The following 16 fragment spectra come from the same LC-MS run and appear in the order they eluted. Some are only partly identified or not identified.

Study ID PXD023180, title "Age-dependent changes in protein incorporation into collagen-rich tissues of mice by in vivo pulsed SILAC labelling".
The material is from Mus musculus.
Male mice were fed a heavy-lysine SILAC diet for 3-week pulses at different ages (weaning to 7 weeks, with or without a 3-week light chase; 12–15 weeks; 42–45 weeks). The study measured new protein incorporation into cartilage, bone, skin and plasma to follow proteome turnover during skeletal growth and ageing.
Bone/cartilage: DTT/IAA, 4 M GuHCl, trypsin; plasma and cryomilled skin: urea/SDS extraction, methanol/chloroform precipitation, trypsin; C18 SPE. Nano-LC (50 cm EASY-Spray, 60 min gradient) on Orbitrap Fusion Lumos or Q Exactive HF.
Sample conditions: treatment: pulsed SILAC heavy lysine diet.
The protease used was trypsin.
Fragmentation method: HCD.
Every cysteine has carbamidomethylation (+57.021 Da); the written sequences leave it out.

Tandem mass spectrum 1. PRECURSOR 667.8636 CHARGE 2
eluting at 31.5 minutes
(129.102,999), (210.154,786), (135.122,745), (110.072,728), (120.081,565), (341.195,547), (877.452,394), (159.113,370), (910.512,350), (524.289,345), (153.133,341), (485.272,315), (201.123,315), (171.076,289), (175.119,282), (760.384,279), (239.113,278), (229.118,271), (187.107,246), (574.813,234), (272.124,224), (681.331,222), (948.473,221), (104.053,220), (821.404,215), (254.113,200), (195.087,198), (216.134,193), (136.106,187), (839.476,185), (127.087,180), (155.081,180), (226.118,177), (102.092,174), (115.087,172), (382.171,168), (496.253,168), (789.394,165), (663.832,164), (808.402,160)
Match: SVTHANALTVMGK[Label:13C(6)] [0.99]
Peak assignments:
ion	m/z
y2	210.15
y1-H2O	135.12
imm(H)	110.07
y3	341.20
b9-H2O	877.45
a2	159.11
y9	910.51
y10++	524.29
y1	153.13
internal VT	201.12
internal TH	239.11
b2	187.11
y11++	574.81
b7	681.33
imm(M)	104.05
y1-NH3	136.11
y8	839.48
b5	496.25

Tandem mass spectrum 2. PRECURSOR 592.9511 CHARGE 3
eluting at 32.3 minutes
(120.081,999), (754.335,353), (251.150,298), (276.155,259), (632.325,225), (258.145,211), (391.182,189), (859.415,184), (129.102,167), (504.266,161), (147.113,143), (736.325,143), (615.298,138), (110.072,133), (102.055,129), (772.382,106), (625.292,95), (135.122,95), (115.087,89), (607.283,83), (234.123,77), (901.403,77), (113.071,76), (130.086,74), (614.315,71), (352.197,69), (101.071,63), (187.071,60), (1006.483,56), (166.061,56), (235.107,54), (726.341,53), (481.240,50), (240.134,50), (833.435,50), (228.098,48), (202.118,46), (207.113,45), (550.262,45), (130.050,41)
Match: LHTESGEFSR[Deamidated]QLDEK [0.90]
Peak assignments:
ion	m/z
imm(F)	120.08
b7	754.34
b2	251.15
y2	276.16
y5	632.33
y2-H2O	258.15
y3	391.18
y7-NH3	859.42
y1-H2O	129.10
y4	504.27
y1	147.11
b7-H2O	736.33
y5-NH3	615.30
imm(H)	110.07
imm(E)	102.06
y6-NH3	772.38
b6	625.29
b6-H2O	607.28
b8	901.40
y1-NH3	130.09
y5-H2O	614.32
b3	352.20
imm(Q)	101.07
internal GE	187.07
y8-NH3	1006.48
internal FS	235.11
a7	726.34
b4	481.24
internal FS-CO	207.11
b5-H2O	550.26

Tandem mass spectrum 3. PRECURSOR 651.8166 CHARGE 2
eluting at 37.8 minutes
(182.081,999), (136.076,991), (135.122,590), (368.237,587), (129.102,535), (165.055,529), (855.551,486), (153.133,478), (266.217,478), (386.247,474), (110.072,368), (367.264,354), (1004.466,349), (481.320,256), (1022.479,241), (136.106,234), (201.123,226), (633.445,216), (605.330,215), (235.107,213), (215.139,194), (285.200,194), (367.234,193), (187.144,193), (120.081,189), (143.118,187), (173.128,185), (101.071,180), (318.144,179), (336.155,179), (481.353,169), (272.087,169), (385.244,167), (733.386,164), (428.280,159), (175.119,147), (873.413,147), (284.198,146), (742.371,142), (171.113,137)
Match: KAYELQSDSVY [0.85]; else something unlisted [0.15]
Termini: one end was not made by the enzyme
Peak assignments:
ion	m/z
y1	182.08
imm(Y)	136.08
b9-H2O	1004.47
b9	1022.48
b5	605.33
imm(Q)	101.07
b6	733.39

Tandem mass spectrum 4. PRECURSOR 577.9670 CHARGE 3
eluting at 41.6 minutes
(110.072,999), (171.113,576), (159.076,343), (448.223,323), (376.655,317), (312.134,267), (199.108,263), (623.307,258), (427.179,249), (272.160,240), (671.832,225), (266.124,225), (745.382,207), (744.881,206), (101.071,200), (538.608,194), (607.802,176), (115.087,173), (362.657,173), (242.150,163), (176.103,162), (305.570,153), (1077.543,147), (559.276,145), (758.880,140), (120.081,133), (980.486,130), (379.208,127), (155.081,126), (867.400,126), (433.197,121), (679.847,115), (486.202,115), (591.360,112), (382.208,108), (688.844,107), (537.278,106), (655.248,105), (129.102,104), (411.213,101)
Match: TPGAMEHELVLHQLR[Deamidated] [0.40]; else something unlisted [0.60]
Peak assignments:
ion	m/z
imm(H)	110.07
a2	171.11
y1-NH3	159.08
b2	199.11
b8++	427.18
y2-NH3	272.16
imm(Q)	101.07
b7++	362.66
y1	176.10
y13-NH3++	758.88
internal LHQ	379.21
internal PGAME	486.20
y4-NH3	537.28

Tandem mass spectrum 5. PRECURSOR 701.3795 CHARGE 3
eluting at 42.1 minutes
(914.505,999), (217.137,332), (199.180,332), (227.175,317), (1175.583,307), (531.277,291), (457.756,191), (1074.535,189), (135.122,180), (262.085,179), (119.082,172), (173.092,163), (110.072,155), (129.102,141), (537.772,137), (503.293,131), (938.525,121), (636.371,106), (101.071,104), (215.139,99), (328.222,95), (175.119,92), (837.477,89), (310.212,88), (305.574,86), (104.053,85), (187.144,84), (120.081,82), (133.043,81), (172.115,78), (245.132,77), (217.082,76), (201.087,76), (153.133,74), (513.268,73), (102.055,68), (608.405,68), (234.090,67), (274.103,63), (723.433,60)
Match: MIQDGK[Label:13C(6)]GDVTITNDGATILK[Label:13C(6)] [0.90]
Peak assignments:
ion	m/z
a2	217.14
y1-H2O	135.12
y9	938.53
imm(Q)	101.07
y8	837.48
imm(M)	104.05
b2	245.13
y1	153.13
y6	608.41
y7	723.43

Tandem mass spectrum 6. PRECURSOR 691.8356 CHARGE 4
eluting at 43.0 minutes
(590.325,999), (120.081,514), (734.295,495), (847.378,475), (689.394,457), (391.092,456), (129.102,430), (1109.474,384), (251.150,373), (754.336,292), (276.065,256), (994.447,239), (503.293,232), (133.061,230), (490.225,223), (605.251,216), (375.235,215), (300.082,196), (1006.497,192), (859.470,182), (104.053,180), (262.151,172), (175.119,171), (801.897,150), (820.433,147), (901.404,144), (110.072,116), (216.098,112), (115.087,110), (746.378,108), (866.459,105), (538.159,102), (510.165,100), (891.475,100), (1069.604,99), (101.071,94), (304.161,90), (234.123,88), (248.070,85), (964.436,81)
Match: LHTESGEFSRQ[Deamidated]LDEKDAMVSQLSR [0.75]; else LHTESGEFSRQLDEKDAMVSQLSR at M+1 [0.15]
Peak assignments for the leading candidate:
ion	m/z
y5	590.33
imm(F)	120.08
y6	689.39
b2	251.15
b7	754.34
y4	503.29
y3	375.24
y9	1006.50
imm(M)	104.05
y2	262.15
y1	175.12
y14-H2O++	801.90
y7	820.43
b8	901.40
imm(H)	110.07
internal SQ	216.10
y13++	746.38
y8	891.48
imm(Q)	101.07
b17-NH3++	964.44

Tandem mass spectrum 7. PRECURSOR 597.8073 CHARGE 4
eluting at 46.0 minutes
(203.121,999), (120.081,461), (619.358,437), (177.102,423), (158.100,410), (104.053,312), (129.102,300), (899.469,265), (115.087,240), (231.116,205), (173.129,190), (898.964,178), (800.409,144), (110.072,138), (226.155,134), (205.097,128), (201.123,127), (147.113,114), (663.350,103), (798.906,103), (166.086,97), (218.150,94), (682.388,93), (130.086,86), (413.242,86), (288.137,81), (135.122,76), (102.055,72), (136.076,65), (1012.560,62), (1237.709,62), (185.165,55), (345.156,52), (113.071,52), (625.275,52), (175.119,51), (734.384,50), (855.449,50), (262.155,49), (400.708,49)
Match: MVGFRSLEDDPKLVHSMQVAK at M+1 [0.90]
Peak assignments:
ion	m/z
a2	203.12
imm(F)	120.08
y11++	619.36
internal GF-CO	177.10
imm(M)	104.05
y1-H2O	129.10
y8	899.47
b2	231.12
y16++	898.96
y7	800.41
imm(H)	110.07
internal PK	226.16
internal GF	205.10
y2-NH3	201.12
y1	147.11
y6	663.35
y14++	798.91
y2	218.15
y1-NH3	130.09
y11+++	413.24
b3	288.14
imm(E)	102.06
y9	1012.56
y11	1237.71
y13++	734.38
y15++	855.45
y7++	400.71

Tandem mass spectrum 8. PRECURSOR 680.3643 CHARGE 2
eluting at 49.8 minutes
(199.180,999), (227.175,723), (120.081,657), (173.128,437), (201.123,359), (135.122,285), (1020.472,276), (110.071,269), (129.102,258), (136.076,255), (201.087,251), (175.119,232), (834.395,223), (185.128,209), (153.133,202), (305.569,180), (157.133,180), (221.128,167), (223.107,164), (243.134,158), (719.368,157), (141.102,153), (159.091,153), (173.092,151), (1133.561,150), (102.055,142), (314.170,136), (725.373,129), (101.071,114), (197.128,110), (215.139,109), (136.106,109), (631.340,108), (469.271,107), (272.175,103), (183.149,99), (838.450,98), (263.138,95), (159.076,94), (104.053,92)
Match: LIIWDSYTTNK[Label:13C(6)] [0.99]
Peak assignments:
ion	m/z
a2	199.18
b2	227.18
y1-H2O	135.12
y8	1020.47
imm(Y)	136.08
y7	834.40
y1	153.13
y6	719.37
imm(W)	159.09
y9	1133.56
y1-NH3	136.11
y4	469.27

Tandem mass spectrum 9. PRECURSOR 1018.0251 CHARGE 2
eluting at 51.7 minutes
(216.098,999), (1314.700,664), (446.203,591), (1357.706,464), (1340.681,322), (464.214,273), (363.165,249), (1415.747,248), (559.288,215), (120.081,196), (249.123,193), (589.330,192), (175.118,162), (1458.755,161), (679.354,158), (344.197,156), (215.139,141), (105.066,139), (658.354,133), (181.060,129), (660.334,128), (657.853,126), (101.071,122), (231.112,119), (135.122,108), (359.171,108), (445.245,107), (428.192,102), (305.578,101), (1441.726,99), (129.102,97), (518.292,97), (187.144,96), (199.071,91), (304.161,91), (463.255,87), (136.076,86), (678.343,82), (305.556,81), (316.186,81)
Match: SQFTITPGSEQIR[Deamidated]ATIER [0.85]; else something unlisted [0.15]
Peak assignments:
ion	m/z
b2	216.10
b4-H2O	446.20
y12	1357.71
y12-NH3	1340.68
b4	464.21
b3	363.17
b5-H2O	559.29
imm(F)	120.08
internal FT	249.12
y5	589.33
y1	175.12
y13	1458.76
y12++	679.35
internal TI	215.14
b6-H2O	660.33
imm(Q)	101.07
internal FT-H2O	231.11
y13-NH3	1441.73
y4	518.29
internal TI-CO	187.14
b2-NH3	199.07
y2	304.16
internal FTIT	463.26
b6	678.34
internal TIT	316.19

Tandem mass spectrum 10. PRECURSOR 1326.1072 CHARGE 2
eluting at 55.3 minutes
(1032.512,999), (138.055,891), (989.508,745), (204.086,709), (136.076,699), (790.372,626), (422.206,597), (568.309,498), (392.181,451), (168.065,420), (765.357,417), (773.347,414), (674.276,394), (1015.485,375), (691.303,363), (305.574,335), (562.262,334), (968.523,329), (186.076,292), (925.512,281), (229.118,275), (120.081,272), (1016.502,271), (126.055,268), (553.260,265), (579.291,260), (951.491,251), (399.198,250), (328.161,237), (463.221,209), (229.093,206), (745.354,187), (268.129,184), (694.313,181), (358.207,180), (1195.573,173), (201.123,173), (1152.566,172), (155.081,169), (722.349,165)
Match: DLYANNVMSGGTTMYPGIADRM[Oxidation]Q[Deamidated]K at M+1 [0.85]; else something unlisted [0.15]
Peak assignments:
ion	m/z
y9	1032.51
imm(Y)	136.08
b7	790.37
b3	392.18
y6	765.36
b7-NH3	773.35
b6-NH3	674.28
y9-NH3	1015.49
b6	691.30
y4-NH3	562.26
b2	229.12
y4	579.29
internal ANNV	399.20
internal NNV	328.16
b4	463.22
internal NN	229.09
y5	694.31
y10	1195.57
a2	201.12
internal PG	155.08

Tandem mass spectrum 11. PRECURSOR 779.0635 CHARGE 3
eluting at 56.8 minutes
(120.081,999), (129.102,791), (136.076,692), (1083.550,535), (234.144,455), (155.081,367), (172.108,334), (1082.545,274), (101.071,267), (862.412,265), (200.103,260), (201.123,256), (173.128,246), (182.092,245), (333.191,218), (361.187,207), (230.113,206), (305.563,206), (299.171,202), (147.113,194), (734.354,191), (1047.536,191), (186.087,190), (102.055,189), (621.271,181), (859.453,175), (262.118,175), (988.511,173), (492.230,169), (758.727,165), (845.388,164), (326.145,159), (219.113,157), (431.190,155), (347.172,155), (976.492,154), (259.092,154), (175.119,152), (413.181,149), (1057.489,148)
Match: QAFTQQIEELKR[Deamidated]QLEEESK [0.40]; else something unlisted [0.60]
Peak assignments:
ion	m/z
imm(F)	120.08
y1-H2O	129.10
y2	234.14
a2	172.11
a1	101.07
y7	862.41
b2	200.10
b2-H2O	182.09
y1	147.11
y6	734.35
imm(E)	102.06
y5	621.27
y4	492.23
y7-NH3	845.39
b4-NH3	431.19
b3	347.17
b9-H2O	1057.49

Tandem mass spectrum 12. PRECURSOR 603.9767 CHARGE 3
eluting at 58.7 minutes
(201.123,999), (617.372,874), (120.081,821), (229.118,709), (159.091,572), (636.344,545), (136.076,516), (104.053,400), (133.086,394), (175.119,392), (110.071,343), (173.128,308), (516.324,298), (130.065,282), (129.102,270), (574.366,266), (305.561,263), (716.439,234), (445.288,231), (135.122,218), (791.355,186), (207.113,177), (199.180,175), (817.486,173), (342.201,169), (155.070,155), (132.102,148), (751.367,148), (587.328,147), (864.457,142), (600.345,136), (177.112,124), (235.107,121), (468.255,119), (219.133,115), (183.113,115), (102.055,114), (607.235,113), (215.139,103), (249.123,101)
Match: FSNEEIAMATVTALR[Deamidated]R [0.90]
Peak assignments:
ion	m/z
y5	617.37
imm(F)	120.08
imm(M)	104.05
y1	175.12
y4	516.32
y6	716.44
y3	445.29
b7	791.36
a2	207.11
y7	817.49
y5-NH3	600.35
b2	235.11
imm(E)	102.06
b5	607.24

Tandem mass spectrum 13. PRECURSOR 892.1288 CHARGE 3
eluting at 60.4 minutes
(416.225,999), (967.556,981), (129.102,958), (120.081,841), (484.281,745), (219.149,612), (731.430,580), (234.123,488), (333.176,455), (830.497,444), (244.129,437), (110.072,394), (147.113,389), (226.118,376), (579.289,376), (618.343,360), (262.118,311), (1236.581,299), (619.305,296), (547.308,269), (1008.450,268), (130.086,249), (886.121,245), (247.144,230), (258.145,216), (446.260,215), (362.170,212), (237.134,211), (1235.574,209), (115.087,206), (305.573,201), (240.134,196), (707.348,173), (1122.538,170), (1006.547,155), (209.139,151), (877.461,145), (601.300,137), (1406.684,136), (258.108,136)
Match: VFDKEGN[Deamidated]GTVMGAELRHVLATLGEK at M+2 [0.80]; else VFDKEGNGTVMGAELRHVLATLGEK at M+3 [0.05]
Peak assignments for the leading candidate:
ion	m/z
y9	967.56
y1-H2O	129.10
imm(F)	120.08
y9++	484.28
a2	219.15
y7	731.43
y3	333.18
y8	830.50
internal DK	244.13
imm(H)	110.07
y1	147.11
y6	618.34
b5	619.31
y5	547.31
y1-NH3	130.09
b2	247.14
y2-H2O	258.15
y4	446.26
b3	362.17
internal HV	237.13
internal HV-CO	209.14
b5-H2O	601.30
internal GAE	258.11

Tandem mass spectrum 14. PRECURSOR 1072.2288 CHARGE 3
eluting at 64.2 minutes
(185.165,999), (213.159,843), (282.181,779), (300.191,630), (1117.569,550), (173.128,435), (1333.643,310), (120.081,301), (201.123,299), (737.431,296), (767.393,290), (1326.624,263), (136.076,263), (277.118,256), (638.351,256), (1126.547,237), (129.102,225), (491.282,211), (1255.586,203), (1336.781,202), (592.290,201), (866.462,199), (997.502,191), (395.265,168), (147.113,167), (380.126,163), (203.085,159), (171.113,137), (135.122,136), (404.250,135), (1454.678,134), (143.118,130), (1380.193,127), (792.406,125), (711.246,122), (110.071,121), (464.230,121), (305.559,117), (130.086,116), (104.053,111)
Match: VLSIGDGIARVHGLRN[Deamidated]VQAEEMVEFSSGLK at M+2 [0.75]; else VLSIGDGIARVHGLRNVQAEEMVEFSSGLK at M+3 [0.10]; else VLSIGDGIARVHGLRNVQ[Deamidated]AEEMVEFSSGLK at M+2 [0.05]
Peak assignments for the leading candidate:
ion	m/z
a2	185.17
b2	213.16
b3-H2O	282.18
b3	300.19
internal LS-CO	173.13
imm(F)	120.08
internal LS	201.12
y7	767.39
y12	1326.62
internal EF	277.12
y6	638.35
y10	1126.55
y1-H2O	129.10
y5	491.28
y11	1255.59
y8	866.46
y9	997.50
b4-H2O	395.27
y1	147.11
internal IG	171.11
y4	404.25
y13	1454.68
internal IG-CO	143.12
imm(H)	110.07
y1-NH3	130.09
imm(M)	104.05

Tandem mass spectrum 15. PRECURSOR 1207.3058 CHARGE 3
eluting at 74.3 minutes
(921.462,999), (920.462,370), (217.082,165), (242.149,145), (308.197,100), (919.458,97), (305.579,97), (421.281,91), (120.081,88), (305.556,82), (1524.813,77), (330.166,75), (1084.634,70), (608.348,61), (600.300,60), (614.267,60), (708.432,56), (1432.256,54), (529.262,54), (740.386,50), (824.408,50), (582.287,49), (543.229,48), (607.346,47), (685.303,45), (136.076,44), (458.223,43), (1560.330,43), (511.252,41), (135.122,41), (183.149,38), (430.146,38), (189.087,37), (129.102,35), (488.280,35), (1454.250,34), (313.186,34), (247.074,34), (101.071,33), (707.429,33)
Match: SELQAALEEAEASLEHEEGKILRIQLELNQVK at M+2 [0.60]; else something unlisted [0.40]
Peak assignments:
ion	m/z
b2	217.08
b3	330.17
y9	1084.63
b6	600.30
b5	529.26
b8-H2O	824.41
b6-H2O	582.29
b4	458.22
b5-H2O	511.25
a2	189.09
y1-H2O	129.10
y4	488.28
imm(Q)	101.07

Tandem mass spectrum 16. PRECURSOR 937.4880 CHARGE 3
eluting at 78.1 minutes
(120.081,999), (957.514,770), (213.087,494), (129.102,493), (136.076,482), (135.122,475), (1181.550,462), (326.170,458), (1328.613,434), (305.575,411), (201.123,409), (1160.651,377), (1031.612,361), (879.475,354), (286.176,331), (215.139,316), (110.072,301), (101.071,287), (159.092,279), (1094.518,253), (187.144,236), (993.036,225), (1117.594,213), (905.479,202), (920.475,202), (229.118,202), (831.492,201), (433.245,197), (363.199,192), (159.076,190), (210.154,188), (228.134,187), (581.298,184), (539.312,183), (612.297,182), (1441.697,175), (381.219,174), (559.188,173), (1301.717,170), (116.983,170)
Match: GDIPDLSQAPSSLLDALEQHLASLEGK[Label:13C(6)] [0.60]; else something unlisted [0.40]
Peak assignments:
ion	m/z
y18++	957.51
y1-H2O	135.12
imm(H)	110.07
imm(Q)	101.07
y19++	993.04
y10	1117.59
y2	210.15
y5	539.31
y12	1301.72